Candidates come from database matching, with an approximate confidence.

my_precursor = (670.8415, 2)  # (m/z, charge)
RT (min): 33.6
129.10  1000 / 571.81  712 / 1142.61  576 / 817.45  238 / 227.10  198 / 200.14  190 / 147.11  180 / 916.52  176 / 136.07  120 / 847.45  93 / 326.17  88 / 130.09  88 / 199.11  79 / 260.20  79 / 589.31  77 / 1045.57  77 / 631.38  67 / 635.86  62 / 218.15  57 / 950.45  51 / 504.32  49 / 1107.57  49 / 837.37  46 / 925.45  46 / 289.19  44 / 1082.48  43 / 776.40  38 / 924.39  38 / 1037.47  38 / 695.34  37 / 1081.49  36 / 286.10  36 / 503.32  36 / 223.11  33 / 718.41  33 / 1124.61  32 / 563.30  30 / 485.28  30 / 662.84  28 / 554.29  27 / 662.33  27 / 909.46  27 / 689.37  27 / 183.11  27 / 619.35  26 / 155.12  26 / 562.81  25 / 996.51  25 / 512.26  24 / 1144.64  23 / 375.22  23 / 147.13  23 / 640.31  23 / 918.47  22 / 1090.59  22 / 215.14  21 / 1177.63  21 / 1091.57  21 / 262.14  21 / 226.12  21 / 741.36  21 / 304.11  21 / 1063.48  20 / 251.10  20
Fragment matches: {"y(1)+": 147.11, "y(2)+": 260.20, "y(4)+": 504.32, "y(5)+": 619.35, "y(6)+": 718.41, "y(7)+": 847.45, "y(9)+": 1090.59, "y(10)+": 1177.63, "y(10)++": 589.31, "b(2)+": 251.10, "b(7)+": 837.37, "b(8)+": 950.45, "b(9)+": 1081.49, "y(1)-H2O+": 129.10, "y(1)-NH3+": 130.09, "b(9)-H2O+": 1063.48, "a(2)+": 223.11, "prec-NH3++": 662.33, "immonium Y": 136.07, "prec-NH3++ 13C": 662.84}
Likeliest peptide: YSDKEVDLMIK
Match probability: 0.99
Other possibilities: nothing close
Precursor error: -0.7 ppm | Share of listed intensity explained: 37% | Bonds covered: 9 of 10 | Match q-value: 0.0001 | From protein: RNA polymerase-associated protein RTF1 homolog (rtfo-1, G5EBY0) | Organism: Caenorhabditis elegans | Observed mass: 1339.668 Da | Residues the ladder does not order: D3-K4

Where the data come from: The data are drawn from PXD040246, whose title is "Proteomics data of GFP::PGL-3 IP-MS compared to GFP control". The sample originates from Caenorhabditis elegans. Sample details: material: embryos; treatment: heat stress (26 °C); extract: GFP-Trap immunoprecipitation. Enzymatic digestion was performed using trypsin. Instrument and fragmentation method: Orbitrap Exploris 480, HCD.